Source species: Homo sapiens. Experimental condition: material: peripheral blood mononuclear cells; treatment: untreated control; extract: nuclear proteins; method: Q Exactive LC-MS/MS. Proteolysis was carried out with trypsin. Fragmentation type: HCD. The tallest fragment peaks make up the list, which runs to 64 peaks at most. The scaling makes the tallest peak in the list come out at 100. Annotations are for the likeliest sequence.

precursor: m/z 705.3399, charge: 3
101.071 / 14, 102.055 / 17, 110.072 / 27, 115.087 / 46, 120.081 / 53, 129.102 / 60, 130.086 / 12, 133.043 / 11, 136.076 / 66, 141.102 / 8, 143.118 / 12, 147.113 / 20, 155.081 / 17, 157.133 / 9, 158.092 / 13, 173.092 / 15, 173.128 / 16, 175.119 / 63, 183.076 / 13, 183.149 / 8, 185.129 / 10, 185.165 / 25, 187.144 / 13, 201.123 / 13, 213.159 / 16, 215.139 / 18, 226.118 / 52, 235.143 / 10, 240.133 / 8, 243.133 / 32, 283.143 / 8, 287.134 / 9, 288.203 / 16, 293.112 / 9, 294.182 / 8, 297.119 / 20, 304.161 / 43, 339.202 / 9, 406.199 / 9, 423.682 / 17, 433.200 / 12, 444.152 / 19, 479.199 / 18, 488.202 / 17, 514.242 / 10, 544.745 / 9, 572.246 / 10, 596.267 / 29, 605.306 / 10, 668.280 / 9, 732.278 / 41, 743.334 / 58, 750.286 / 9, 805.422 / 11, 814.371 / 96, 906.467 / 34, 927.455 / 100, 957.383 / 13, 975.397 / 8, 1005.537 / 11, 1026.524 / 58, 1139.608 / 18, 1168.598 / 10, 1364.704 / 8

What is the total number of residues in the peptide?
Number of residues: 17.

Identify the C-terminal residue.
R, that is, arginine.

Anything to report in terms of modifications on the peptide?
Yes. On the peptide: oxidation on M4 and carbamidomethylation on C6.

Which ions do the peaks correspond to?
mz,ion
101.071,immonium Q
102.055,a1
120.081,immonium F
133.043,immonium C(cam)
136.076,immonium Y
157.133,internal IA-CO
158.092,y1-NH3
173.092,a2
175.119,y1
183.076,b2-H2O
185.129,internal IA
185.165,internal IV-CO
213.159,internal IV
226.118,internal PQ
287.134,a3
293.112,internal YE
297.119,b3-H2O
304.161,y2
339.202,internal PQI
433.200,y3
444.152,b4-H2O
479.199,b8-H2O++
488.202,b8++
514.242,internal KC(cam)PQ
544.745,b9++
572.246,b5-H2O
596.267,y4
732.278,b6-H2O
743.334,y5
750.286,b6
814.371,y6
927.455,y7
957.383,b8-H2O
975.397,b8
1026.524,y8
1139.608,y9
1364.704,y11

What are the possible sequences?
EANM(ox)KC(cam)PQIVIAFYEER (confidence 99%)